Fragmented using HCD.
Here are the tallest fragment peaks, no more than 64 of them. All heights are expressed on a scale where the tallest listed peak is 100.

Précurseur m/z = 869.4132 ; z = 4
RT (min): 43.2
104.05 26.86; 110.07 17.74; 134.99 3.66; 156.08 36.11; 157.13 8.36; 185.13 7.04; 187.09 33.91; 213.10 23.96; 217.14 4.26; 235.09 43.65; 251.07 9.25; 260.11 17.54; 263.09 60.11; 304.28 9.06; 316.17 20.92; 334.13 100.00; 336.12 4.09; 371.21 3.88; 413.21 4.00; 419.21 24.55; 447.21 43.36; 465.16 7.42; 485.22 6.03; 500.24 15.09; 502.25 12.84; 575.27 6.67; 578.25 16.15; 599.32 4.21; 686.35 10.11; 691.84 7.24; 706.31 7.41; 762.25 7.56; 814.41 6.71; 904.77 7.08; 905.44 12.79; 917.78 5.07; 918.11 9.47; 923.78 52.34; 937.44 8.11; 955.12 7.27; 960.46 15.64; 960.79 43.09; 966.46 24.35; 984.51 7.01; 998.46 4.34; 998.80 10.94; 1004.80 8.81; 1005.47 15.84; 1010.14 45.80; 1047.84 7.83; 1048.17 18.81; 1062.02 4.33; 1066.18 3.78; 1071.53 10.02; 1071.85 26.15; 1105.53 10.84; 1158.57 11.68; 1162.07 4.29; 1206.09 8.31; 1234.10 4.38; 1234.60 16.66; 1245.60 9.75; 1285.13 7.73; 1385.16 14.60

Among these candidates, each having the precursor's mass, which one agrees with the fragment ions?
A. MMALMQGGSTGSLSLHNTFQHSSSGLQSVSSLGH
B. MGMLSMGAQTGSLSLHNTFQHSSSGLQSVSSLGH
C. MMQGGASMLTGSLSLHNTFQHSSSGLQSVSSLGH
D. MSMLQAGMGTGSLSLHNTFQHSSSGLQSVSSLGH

A fits best. Counting the matched b and y ions gives 28 for A, 17 for B, 18 for C and 18 for D.

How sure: 99%
Explained peaks:
- imm(M), 104.05
- imm(H), 110.07
- y1, 156.08
- AL-CO internal, 157.13
- AL internal, 185.13
- y2, 213.10
- a2, 235.09
- MQ internal, 260.11
- b2, 263.09
- MAL internal, 316.17
- b3, 334.13
- y4, 413.21
- a4, 419.21
- b4, 447.21
- y5, 500.24
- b5, 578.25
- y6, 599.32
- y7, 686.35
- y14^2, 691.84
- b6, 706.31
- y8, 814.41
- y27^3, 904.77
- y28^3, 923.78
- y29^3, 966.46
- y10, 984.51
- y19^2, 1005.47
- y30^3, 1010.14
- y31^3, 1047.84
- y31^3+i, 1048.17
- y20^2, 1062.02
- y11, 1071.53
- y21^2, 1105.53
- y12, 1158.57
- y22^2, 1162.07
- y24^2, 1234.10
- y13, 1245.60
- y28^2, 1385.16